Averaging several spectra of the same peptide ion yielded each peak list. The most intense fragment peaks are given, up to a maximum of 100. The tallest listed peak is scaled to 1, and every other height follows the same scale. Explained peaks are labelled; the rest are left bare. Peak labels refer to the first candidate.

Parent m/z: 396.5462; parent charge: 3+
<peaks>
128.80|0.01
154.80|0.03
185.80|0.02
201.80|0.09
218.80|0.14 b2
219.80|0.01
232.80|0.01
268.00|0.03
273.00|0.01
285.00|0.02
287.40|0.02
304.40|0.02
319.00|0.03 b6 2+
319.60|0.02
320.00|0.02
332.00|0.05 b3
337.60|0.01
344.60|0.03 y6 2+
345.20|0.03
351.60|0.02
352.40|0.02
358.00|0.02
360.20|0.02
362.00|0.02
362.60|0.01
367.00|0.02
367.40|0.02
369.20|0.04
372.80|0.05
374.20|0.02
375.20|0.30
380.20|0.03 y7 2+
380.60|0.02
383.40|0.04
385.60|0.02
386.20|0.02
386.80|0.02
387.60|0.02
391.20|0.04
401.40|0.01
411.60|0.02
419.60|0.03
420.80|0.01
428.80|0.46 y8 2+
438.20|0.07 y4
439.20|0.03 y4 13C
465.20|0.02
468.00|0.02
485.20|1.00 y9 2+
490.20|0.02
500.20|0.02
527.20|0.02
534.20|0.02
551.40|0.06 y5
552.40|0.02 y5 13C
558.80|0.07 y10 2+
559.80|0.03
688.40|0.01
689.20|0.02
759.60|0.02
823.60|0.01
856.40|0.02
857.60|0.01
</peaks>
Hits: {"AM[Oxidation]IPAHLAYGK": 0.99}
Modifications: oxidation on M2; Chemical formula: C54H86N14O14S; Share of listed intensity explained: 59%; Cleavages seen: 7 of 10

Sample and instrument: The sample analysed here came from Danio rerio. How were the ions fragmented? By CID. Expect fragment mass errors of up to 0.5 m/z.